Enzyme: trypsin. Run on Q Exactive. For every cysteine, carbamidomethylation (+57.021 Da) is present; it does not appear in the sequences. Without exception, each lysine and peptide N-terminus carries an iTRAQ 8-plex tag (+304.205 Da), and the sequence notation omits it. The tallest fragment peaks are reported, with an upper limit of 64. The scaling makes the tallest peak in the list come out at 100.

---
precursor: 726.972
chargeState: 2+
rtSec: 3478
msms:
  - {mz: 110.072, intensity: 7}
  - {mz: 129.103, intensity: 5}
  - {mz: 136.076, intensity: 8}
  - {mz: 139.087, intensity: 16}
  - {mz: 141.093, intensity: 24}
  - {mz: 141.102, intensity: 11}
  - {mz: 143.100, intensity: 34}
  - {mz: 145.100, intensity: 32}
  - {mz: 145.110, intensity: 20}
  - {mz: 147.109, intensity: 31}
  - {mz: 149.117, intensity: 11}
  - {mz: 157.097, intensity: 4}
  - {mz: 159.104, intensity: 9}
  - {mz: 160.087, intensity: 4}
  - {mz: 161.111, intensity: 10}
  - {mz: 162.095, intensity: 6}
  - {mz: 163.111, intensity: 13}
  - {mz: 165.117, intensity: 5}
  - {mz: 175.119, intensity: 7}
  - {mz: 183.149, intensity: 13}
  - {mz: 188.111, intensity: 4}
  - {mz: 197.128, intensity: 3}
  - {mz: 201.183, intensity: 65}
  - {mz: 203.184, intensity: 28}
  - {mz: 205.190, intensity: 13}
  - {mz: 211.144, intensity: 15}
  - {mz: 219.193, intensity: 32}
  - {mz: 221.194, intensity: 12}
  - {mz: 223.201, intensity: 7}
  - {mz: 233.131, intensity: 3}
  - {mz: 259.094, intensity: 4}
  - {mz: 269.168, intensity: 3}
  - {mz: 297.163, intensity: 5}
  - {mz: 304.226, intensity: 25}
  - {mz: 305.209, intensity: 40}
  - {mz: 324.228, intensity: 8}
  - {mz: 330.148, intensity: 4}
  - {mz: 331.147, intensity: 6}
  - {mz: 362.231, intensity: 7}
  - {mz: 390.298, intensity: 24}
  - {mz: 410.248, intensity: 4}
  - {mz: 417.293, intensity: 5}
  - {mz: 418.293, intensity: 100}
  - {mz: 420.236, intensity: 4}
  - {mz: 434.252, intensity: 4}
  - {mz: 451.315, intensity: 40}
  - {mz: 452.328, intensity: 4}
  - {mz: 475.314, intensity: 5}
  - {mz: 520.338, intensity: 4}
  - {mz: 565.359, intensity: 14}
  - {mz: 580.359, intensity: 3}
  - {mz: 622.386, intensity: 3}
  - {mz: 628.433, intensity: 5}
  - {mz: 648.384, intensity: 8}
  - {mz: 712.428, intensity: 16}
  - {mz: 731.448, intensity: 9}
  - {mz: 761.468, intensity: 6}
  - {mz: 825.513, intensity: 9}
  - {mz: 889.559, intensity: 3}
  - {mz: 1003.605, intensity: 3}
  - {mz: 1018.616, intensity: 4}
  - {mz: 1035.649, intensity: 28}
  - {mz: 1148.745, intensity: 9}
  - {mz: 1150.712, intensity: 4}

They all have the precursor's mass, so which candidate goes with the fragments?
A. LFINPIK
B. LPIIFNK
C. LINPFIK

The answer is LPIIFNK, option B. Matched ions (b and y): 5 for A, 7 for B and 4 for C.

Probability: 95%
Labelled peaks:
* 324.228 = internal PII
* 390.298 = a1
* 418.293 = b1
* 451.315 = y1
* 565.359 = y2
* 628.433 = b3
* 712.428 = y3
* 825.513 = y4
* 1018.616 = y6-NH3
* 1035.649 = y6